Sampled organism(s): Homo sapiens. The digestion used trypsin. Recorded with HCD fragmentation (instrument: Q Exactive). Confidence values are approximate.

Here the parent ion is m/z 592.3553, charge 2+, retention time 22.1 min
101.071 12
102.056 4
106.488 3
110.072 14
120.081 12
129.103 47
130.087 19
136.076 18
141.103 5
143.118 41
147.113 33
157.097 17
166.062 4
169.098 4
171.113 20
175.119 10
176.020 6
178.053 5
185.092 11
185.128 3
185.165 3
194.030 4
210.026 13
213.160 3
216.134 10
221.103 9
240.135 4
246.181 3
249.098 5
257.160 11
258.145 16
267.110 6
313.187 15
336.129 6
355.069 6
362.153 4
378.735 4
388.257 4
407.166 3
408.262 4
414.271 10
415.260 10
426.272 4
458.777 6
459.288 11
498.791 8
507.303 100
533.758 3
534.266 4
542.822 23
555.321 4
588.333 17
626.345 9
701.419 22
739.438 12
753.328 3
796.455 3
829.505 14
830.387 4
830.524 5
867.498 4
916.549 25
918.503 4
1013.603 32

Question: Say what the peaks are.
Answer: 507.303 (y9(2+)), 129.103 (y1-H2O), 143.118 (a2), 147.113 (y1), 1013.603 (y9), 916.549 (y8), 542.822 (y10(2+)), 701.419 (y6), 171.113 (b2), 130.087 (y1-NH3), 588.333 (y5), 157.097 (PS-CO internal), 258.145 (y2-NH3), 313.187 (PSK internal), 829.505 (y7), 101.071 (Q immonium), 459.288 (y4), 185.092 (PS internal), 257.160 (y2-H2O), 415.260 (y7(2+)), 216.134 (SK internal), 498.791 (y9-NH3(2+)), 458.777 (y8(2+)), 141.103 (AP-CO internal), 388.257 (y3), 102.056 (E immonium), 426.272 (PSKL internal), 169.098 (AP internal), 796.455 (b8), 185.128 (AL internal)

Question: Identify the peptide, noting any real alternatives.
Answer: VAPSKLEALQK
Est. probability: 99%

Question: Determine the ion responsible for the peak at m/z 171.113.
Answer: The ion b2 gives the peak at m/z 171.113; it corresponds to the first 2 residues (VA), charge 1+.

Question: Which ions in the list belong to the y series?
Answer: y1, y3, y4, y5, y6, y7, y8, y9 and y10.

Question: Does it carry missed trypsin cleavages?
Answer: 1, C-terminal to K5.

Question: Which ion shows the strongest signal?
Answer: Ion y9(2+) is the peak at m/z 507.303: the last 9 residues (PSKLEALQK), charge 2+.